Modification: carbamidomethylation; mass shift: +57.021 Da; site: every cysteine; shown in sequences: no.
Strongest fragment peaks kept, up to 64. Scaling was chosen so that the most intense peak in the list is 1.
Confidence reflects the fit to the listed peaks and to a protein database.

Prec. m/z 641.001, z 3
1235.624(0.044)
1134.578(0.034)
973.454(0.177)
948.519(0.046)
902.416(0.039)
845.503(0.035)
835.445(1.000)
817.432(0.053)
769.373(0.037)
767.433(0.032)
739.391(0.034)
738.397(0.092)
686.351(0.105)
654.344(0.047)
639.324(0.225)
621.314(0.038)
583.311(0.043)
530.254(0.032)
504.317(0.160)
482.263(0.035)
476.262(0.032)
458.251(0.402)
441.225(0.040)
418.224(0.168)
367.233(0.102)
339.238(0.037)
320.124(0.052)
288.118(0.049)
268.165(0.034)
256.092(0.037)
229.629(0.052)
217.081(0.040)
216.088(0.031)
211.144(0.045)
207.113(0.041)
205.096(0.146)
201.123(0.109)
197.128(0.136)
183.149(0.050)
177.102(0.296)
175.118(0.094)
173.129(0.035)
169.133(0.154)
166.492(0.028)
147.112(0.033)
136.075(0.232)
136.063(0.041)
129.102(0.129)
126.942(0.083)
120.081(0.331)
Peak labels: 835.45 (y6); 458.25 (y3-H2O); 120.08 (imm F); 177.10 (a2); 136.08 (imm Y); 639.32 (y4); 973.45 (b10); 418.22 (y6(2+)); 169.13 (internal PV-CO); 205.10 (b2); 197.13 (internal PV); 201.12 (internal VT); 686.35 (b7); 367.23 (internal PLGV); 175.12 (y1); 738.40 (y5); 320.12 (b3); 183.15 (internal PL-CO); 288.12 (internal TDA); 948.52 (y7); 211.14 (internal PL); 1235.62 (y10); 217.08 (internal TD); 902.42 (b9); 621.31 (y4-H2O); 769.37 (b8-H2O); 173.13 (internal VT-CO); 1134.58 (y9); 268.17 (internal PLG); 530.25 (b5); 476.26 (y3)
Assignment: GFDPLGVTDALPVYW(ox)VR [likely, 75%] or something else [unlikely, 25%]
Measured neutral mass: 1919.981 Da

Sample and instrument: Digestion protease: trypsin. The experiment used HCD for fragmentation.